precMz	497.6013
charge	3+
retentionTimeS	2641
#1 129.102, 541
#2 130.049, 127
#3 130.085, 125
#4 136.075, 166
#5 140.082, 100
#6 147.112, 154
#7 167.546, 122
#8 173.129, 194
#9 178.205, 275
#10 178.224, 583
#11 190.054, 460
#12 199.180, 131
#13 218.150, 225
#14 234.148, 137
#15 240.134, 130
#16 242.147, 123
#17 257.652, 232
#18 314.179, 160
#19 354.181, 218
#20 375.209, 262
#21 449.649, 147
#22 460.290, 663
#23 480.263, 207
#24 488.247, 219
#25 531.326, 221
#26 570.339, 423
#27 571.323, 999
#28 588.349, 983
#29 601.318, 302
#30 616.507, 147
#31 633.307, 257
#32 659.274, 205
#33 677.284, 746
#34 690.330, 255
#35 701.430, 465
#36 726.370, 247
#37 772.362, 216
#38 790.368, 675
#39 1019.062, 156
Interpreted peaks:
ion	m/z
y1	147.112
y2	218.150
y3	460.290
y4	588.349
y5	701.430
b1	190.054
b5	677.284
b6	790.368
y1-H2O	129.102
y1-NH3	130.085
y4-H2O	570.339
y4-NH3	571.323
b5-H2O	659.274
b6-CH4SO	726.370
b6-H2O	772.362
Peptide candidates:
1. (ac)-M(ox)EKTELIQK(gg)AK (99%)
PTMs: acetylation on the N-terminus, oxidation on M1 and a diglycine remnant of ubiquitin on K9
Elemental formula: C63H111N17O22S
Error: +0.7 ppm
Matched intensity: 59%
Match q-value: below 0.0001
Taxon: Homo sapiens
Neutral mass: 1489.782 Da
Residues whose order the peaks leave open: E2-E5

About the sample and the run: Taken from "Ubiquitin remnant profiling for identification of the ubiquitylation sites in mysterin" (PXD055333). Organism(s): Homo sapiens. Conditions of this sample: strain: HEK293T; material: cells; genotype: mysterin wild type overexpression; extract: K-ε-GG ubiquitin remnant peptide enrichment. The proteins had been digested by trypsin. Spectra from Orbitrap Fusion Lumos, fragmentation method HCD.